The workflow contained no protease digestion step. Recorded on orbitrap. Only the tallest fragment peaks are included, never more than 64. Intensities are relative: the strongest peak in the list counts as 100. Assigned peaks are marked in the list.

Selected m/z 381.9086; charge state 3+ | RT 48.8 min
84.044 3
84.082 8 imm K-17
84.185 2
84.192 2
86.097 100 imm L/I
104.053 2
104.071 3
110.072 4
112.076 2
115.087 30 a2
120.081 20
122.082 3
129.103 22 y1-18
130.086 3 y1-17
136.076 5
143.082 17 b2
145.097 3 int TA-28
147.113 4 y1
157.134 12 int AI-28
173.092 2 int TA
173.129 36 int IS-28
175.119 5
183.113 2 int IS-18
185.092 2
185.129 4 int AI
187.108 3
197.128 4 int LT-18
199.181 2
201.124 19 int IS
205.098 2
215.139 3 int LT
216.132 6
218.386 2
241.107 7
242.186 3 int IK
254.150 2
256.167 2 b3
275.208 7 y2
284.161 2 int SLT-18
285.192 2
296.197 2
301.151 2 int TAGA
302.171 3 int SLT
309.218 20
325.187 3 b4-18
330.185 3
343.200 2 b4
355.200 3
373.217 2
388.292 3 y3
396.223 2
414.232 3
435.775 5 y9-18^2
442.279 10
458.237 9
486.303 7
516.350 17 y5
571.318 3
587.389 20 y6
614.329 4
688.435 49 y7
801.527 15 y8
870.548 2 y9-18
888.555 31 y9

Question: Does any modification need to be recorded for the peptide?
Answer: Negative.

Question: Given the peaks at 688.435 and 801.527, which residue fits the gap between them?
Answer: With a residue mass of 113.084, leucine or isoleucine (L/I) matches the gap of 113.092.

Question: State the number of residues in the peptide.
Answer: 12 residues.

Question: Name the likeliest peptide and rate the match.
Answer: AAISLTAGAIKK (prob. 99%)